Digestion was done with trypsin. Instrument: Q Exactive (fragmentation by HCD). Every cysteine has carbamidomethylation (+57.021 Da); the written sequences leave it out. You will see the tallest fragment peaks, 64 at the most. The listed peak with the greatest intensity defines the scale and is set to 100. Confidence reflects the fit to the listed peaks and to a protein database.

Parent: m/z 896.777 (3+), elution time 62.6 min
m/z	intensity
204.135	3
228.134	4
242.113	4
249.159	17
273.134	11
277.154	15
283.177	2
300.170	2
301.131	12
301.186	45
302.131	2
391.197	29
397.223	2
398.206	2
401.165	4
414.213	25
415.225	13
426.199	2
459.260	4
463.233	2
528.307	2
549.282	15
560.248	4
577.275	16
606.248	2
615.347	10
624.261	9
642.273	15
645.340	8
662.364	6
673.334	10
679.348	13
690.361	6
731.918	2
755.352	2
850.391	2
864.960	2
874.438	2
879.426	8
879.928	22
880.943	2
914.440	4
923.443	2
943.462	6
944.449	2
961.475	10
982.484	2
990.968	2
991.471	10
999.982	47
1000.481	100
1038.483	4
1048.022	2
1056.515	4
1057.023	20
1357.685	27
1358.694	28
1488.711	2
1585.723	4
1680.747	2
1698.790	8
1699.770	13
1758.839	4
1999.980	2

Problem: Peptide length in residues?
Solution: 24 amino acid residues.

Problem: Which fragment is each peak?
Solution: 204.135 y2 | 301.186 y3 | 415.225 y4 | 528.307 y5 | 615.347 y6 | 874.438 y8 | 961.475 y9 | 1357.685 y12 | 679.348 y12(2+) | 879.426 y16(2+) | 999.982 y19(2+) | 1056.515 y20(2+) | 277.154 b2 | 391.197 b3 | 577.275 b4 | 690.361 b5 | 283.177 y3-H2O | 398.206 y4-NH3 | 943.462 y9-H2O | 944.449 y9-NH3 | 990.968 y19-H2O(2+) | 991.471 y19-NH3(2+) | 1048.022 y20-NH3(2+) | 560.248 b4-NH3 | 673.334 b5-NH3 | 914.440 b8-NH3 | 249.159 a2 | 549.282 a4 | 662.364 a5 | 228.134 internal-LN | 242.113 internal-PGS | 273.134 internal-NW-CO | 300.170 internal-WL | 301.131 internal-NW | 397.223 internal-WLP | 401.165 internal-PSSE | 414.213 internal-LNW | 426.199 internal-PGSPS | 1000.481 y19(2+) isotope | 1358.694 y12 isotope

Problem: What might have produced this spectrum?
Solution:
1. YLNWLPGSPSSEPGK(gg)SCVSLNPGK, near certain

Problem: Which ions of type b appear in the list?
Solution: b2, b3, b4 and b5.

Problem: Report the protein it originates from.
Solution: Macrophage mannose receptor 1 (Mrc1, Q61830), residues 300 to 323.

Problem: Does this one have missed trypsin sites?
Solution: No missed sites.

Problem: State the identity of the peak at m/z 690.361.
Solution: The ion at m/z 690.361 is b5, corresponding to the first 5 residues (YLNWL), charge 1+.